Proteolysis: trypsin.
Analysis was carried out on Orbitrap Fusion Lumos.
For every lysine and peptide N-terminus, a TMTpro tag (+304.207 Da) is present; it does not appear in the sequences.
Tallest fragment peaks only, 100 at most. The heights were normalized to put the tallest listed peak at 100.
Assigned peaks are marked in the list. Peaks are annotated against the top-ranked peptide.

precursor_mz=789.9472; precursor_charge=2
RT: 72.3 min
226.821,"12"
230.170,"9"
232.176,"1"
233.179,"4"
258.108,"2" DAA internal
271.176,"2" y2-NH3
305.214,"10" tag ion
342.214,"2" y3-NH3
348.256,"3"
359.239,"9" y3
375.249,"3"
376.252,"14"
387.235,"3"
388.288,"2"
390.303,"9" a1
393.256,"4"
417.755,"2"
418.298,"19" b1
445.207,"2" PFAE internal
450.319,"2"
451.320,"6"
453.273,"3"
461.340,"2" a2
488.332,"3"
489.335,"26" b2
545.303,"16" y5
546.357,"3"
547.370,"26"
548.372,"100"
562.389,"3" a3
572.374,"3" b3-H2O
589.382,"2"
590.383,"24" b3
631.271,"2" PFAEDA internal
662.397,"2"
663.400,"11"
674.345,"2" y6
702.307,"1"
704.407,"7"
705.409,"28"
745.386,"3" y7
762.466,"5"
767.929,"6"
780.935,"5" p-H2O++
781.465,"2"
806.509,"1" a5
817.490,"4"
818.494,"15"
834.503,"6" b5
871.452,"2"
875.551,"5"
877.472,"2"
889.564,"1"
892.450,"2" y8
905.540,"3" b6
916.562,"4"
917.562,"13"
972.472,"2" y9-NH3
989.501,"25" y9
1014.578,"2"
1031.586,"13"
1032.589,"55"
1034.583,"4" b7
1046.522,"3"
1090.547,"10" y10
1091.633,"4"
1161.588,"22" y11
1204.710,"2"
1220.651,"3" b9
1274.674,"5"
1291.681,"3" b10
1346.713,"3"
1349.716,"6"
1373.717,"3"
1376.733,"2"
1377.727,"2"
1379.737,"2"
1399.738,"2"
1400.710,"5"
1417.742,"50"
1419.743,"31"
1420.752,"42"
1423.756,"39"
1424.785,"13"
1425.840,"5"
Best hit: LATPFAEDAALR
Estimated confidence: more likely than not, 65%
Other possibilities: LATPFAEGEALR - less likely, 25%
Another sequence also explains some of the peaks.
Measured neutral mass: 1577.880 Da